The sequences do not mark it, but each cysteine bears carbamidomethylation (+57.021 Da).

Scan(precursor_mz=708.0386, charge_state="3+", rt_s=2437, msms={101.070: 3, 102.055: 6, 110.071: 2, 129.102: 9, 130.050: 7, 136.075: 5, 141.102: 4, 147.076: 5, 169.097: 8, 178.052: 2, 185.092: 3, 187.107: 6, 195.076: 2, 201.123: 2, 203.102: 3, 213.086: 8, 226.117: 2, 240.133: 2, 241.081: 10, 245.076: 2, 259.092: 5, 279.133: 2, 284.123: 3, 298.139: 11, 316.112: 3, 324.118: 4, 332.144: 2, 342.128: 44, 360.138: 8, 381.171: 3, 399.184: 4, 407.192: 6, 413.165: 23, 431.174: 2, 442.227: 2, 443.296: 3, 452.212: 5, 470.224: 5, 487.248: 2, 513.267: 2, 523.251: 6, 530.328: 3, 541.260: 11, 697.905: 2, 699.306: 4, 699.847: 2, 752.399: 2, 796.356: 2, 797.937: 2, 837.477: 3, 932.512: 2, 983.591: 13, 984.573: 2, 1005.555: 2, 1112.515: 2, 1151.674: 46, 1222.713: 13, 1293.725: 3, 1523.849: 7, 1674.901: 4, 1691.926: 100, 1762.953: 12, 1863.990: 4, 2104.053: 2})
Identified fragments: 1691.93: y17 | 1151.67: y11 | 342.13: b3-H2O | 413.17: b4-H2O | 1222.71: y12 | 983.59: y9 | 1762.95: y18 | 541.26: int(PAETAA) | 298.14: int(PAE) | 241.08: b2-H2O | 129.10: y1-H2O | 360.14: b3 | 169.10: int(AP) | 130.05: b1 | 1523.85: y15 | 102.06: a1 | 470.22: int(PAETA) | 259.09: b2 | 141.10: int(AP-CO) | 1674.90: y17-NH3 | 1863.99: y19 | 399.18: int(ETAP) | 185.09: int(SP) | 443.30: y4 | 530.33: y5 | 932.51: y19²⁺ | 332.14: a3 | 431.17: b4 | 697.91: y14²⁺ | 797.94: y16²⁺ | 240.13: int(APA) | 442.23: int(EKSP)
Call: (+42.01)-SETAPAETAAPAPVEKSPAKK - confident, 99%
PTMs: acetylation on the N-terminus; Calculated monoisotopic mass: 2121.0954 Da; Error: -0.7 ppm; Matched intensity: 78%; Backbone bonds with an ion: 12 of 20; Neutral mass: 2121.094 Da; Stretches of unproven order: T8-A9, P11-A12, P13-K16, P18-K21

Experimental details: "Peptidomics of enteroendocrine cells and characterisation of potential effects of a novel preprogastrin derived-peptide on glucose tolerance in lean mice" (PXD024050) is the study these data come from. The sample was sourced from Mus musculus. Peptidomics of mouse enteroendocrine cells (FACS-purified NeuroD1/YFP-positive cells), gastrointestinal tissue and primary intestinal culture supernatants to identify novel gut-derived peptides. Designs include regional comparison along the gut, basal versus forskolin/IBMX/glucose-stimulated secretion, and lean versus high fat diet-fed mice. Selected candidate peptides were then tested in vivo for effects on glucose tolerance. Digestion enzyme: none used. Recorded on Q Exactive.